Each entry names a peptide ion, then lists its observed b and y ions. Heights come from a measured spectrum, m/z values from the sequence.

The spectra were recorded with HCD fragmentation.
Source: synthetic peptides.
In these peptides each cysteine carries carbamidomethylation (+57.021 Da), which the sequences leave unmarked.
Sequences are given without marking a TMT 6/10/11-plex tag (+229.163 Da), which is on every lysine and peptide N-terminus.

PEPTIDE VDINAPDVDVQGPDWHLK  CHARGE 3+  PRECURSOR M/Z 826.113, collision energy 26
#1 313.713; 17 [y3^2]
#2 329.239; 8 [b1]
#3 376.276; 48 [y1]
#4 406.753; 47 [y4^2]
#5 444.266; 24 [b2]
#6 489.360; 41 [y2]
#7 512.792; 54 [y6^2]
#8 541.303; 100 [y7^2]
#9 557.350; 11 [b3]
#10 605.333; 19 [y8^2]
#11 626.419; 42 [y3]
#12 654.867; 71 [y9^2]
#13 671.393; 22 [b4]
#14 712.380; 10 [y10^2]
#15 742.430; 85 [b5]
#16 761.914; 19 [y11^2]
#17 812.498; 13 [y4]
#18 867.954; 16 [y13^2]
#19 903.473; 6 [y14^2]
#20 927.525; 3 [y5]
#21 954.509; 21 [b7]
#22 994.489; 15 [b16^2]
#23 1017.036; 5 [y16^2]
#24 1024.578; 22 [y6]
#25 1051.031; 11 [b17^2]
#26 1053.578; 11 [b8]
#27 1074.550; 5 [y17^2]
#28 1081.599; 37 [y7]
#29 1168.605; 35 [b9]
#30 1209.658; 8 [y8]
#31 1267.673; 17 [b10]
#32 1395.732; 15 [b11]
#33 1452.753; 7 [b12]
#34 1664.833; 3 [b14]

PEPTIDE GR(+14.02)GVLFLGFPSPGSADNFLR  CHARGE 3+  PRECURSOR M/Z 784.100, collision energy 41
#1 175.119; 45 [y1]
#2 229.158; 5 [b2^2]
#3 288.203; 11 [y2]
#4 307.203; 7 [b4^2]
#5 363.745; 24 [b5^2]
#6 435.271; 10 [y3]
#7 437.279; 49 [b6^2]
#8 488.746; 26 [y9^2]
#9 493.821; 37 [b7^2]
#10 522.332; 100 [b8^2]
#11 549.314; 96 [y4]
#12 595.866; 25 [b9^2]
#13 664.341; 10 [y5]
#14 726.482; 22 [b5]
#15 735.378; 15 [y6]
#16 822.410; 24 [y7]
#17 873.551; 24 [b6]
#18 879.432; 67 [y8]
#19 976.485; 69 [y9]
#20 986.635; 12 [b7]
#21 1043.656; 58 [b8]
#22 1063.517; 36 [y10]
#23 1160.569; 47 [y11]
#24 1190.725; 16 [b9]
#25 1364.659; 9 [y13]

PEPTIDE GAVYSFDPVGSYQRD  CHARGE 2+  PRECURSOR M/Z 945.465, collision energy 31
#1 287.192; 3 [b1]
#2 358.229; 11 [b2]
#3 457.297; 15 [b3]
#4 581.268; 1 [y4]
#5 620.361; 9 [b4]
#6 668.300; 1 [y5]
#7 707.393; 5 [b5]
#8 725.321; 3 [y6]
#9 854.461; 3 [b6]
#10 878.946; 6 [b14^2]
#11 921.442; 100 [y8]
#12 969.488; 79 [b7]
#13 1036.469; 2 [y9]
#14 1165.609; 3 [b9]
#15 1183.538; 1 [y10]
#16 1270.570; 3 [y11]
#17 1433.633; 3 [y12]

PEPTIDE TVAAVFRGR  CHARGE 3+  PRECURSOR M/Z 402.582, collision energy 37
#1 175.119; 72 [y1]
#2 194.624; 1 [y3^2]
#3 232.140; 19 [y2]
#4 268.159; 2 [y4^2]
#5 317.693; 5 [y5^2]
#6 331.218; 44 [b1]
#7 353.211; 6 [y6^2]
#8 388.242; 5 [y3]
#9 388.730; 13 [y7^2]
#10 430.286; 56 [b2]
#11 438.264; 24 [y8^2]
#12 501.323; 100 [b3]
#13 535.310; 9 [y4]
#14 572.361; 70 [b4]
#15 634.378; 8 [y5]
#16 671.429; 11 [b5]
#17 705.415; 13 [y6]
#18 776.453; 16 [y7]
#19 875.521; 7 [y8]

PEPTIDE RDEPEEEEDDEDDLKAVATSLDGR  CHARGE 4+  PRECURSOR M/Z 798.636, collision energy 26
#1 175.119; 3 [y1]
#2 232.140; 100 [y2]
#3 251.153; 18 [b2^2]
#4 315.674; 41 [b3^2]
#5 347.167; 1 [y3]
#6 428.722; 12 [b5^2]
#7 493.243; 15 [b6^2]
#8 501.298; 6 [b2]
#9 547.283; 5 [y5]
#10 557.764; 15 [b7^2]
#11 622.286; 16 [b8^2]
#12 623.869; 9 [y10^2]
#13 630.341; 3 [b3]
#14 648.331; 9 [y6]
#15 679.799; 33 [b9^2]
#16 680.411; 60 [y11^2]
#17 719.368; 15 [y7]
#18 737.313; 32 [b10^2]
#19 737.925; 24 [y12^2]
#20 768.357; 19 [b15^3]
#21 792.036; 20 [b16^3]
#22 795.438; 11 [y13^2]
#23 801.834; 8 [b11^2]
#24 818.437; 8 [y8]
#25 825.059; 26 [b17^3]
#26 848.738; 17 [b18^3]
#27 854.735; 3 [y21^3]
#28 859.347; 28 [b12^2]
#29 859.960; 14 [y14^2]
#30 882.420; 7 [b19^3]
#31 889.474; 5 [y9]
#32 911.431; 3 [b20^3]
#33 916.861; 49 [b13^2]
#34 949.126; 2 [b21^3]
#35 973.403; 2 [b14^2]
#36 974.987; 14 [y16^2]
#37 987.468; 88 [b22^3]
#38 1006.475; 5 [b23^3]
#39 1039.508; 10 [y17^2]
#40 1104.029; 5 [y18^2]
#41 1168.551; 5 [y19^2]
#42 1281.598; 16 [y21^2]
#43 1346.120; 5 [y22^2]

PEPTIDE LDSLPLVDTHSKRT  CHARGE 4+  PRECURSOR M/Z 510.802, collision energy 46
#1 120.066; 2 [y1]
#2 276.167; 2 [y2]
#3 343.254; 15 [b1]
#4 360.732; 3 [y4^2]
#5 429.261; 18 [y5^2]
#6 458.281; 100 [b2]
#7 479.785; 42 [y6^2]
#8 528.309; 6 [y12^3]
#9 537.299; 17 [y7^2]
#10 545.313; 99 [b3]
#11 586.833; 26 [y8^2]
#12 643.375; 19 [y9^2]
#13 658.397; 29 [b4]
#14 691.901; 11 [y10^2]
#15 720.457; 2 [y4]
#16 755.450; 1 [b5]
#17 857.515; 1 [y5]
#18 868.534; 1 [b6]
#19 958.563; 2 [y6]
#20 1073.590; 3 [y7]

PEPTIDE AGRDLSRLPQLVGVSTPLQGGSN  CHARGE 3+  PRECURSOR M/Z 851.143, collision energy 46
#1 133.061; 100 [y1]
#2 220.093; 37 [y2]
#3 257.669; 3 [b3^2]
#4 277.114; 5 [y3]
#5 301.207; 18 [b1]
#6 315.182; 11 [b4^2]
#7 334.136; 2 [y4]
#8 358.229; 10 [b2]
#9 415.240; 2 [b6^2]
#10 462.194; 3 [y5]
#11 493.291; 21 [b7^2]
#12 514.330; 17 [b3]
#13 549.833; 3 [b8^2]
#14 598.359; 20 [b9^2]
#15 629.357; 26 [b4]
#16 662.388; 23 [b10^2]
#17 672.331; 2 [y7]
#18 718.930; 16 [b11^2]
#19 768.465; 9 [b12^2]
#20 796.975; 34 [b13^2]
#21 829.473; 7 [b6]
#22 846.510; 14 [b14^2]
#23 890.026; 7 [b15^2]
#24 940.549; 6 [b16^2]
#25 985.574; 3 [b7]

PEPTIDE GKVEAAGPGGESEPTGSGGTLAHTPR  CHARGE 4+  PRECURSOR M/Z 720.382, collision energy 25
#1 175.119; 2 [y1]
#2 255.643; 2 [y4^2]
#3 272.172; 9 [y2]
#4 291.161; 2 [y5^2]
#5 373.219; 5 [y3]
#6 426.738; 4 [y8^2]
#7 436.784; 3 [b4^2]
#8 455.249; 3 [y9^2]
#9 472.302; 2 [b5^2]
#10 498.765; 6 [y10^2]
#11 507.821; 6 [b6^2]
#12 510.278; 7 [y4]
#13 527.275; 6 [y11^2]
#14 536.332; 11 [b7^2]
#15 581.315; 7 [y5]
#16 613.369; 6 [b9^2]
#17 626.326; 57 [y13^2]
#18 641.880; 7 [b10^2]
#19 690.847; 3 [y14^2]
#20 694.399; 5 [y6]
#21 706.401; 28 [b11^2]
#22 734.363; 3 [y15^2]
#23 749.917; 16 [b12^2]
#24 814.438; 100 [b13^2]
#25 836.103; 7 [b23^3]
#26 852.469; 5 [y8]
#27 869.785; 11 [b24^3]
#28 909.490; 9 [y9]
#29 913.488; 5 [b15^2]
#30 941.999; 5 [b16^2]
#31 985.515; 3 [b17^2]
#32 996.522; 6 [y10]
#33 1014.026; 3 [b18^2]
#34 1053.544; 10 [y11]
#35 1154.591; 4 [y12]
#36 1185.121; 2 [b22^2]
#37 1251.644; 10 [y13]

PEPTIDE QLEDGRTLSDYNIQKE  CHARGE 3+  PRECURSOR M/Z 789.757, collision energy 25
#1 672.852; 100 [b10^2]
#2 715.382; 50 [b4]
#3 826.944; 90 [y12^2]
#4 1023.567; 20 [y6]

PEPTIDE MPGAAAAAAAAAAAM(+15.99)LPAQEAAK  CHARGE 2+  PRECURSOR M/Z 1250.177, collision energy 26
#1 361.211; 53 [b1]
#2 376.276; 31 [y1]
#3 447.313; 10 [y2]
#4 518.350; 21 [y3]
#5 586.322; 9 [b4]
#6 647.393; 11 [y4]
#7 657.359; 15 [b5]
#8 728.396; 21 [b6]
#9 775.451; 5 [y5]
#10 799.433; 24 [b7]
#11 870.471; 31 [b8]
#12 941.508; 40 [b9]
#13 943.541; 100 [y7]
#14 1012.545; 35 [b10]
#15 1056.625; 22 [y8]
#16 1070.075; 59 [y22^2]
#17 1083.582; 39 [b11]
#18 1154.619; 35 [b12]
#19 1203.661; 17 [y9]
#20 1225.656; 30 [b13]
#21 1274.698; 27 [y10]
#22 1296.693; 24 [b14]
#23 1345.735; 18 [y11]
#24 1416.772; 12 [y12]
#25 1443.729; 7 [b15]
#26 1487.809; 14 [y13]
#27 1556.813; 26 [b16]
#28 1558.846; 15 [y14]
#29 1629.883; 9 [y15]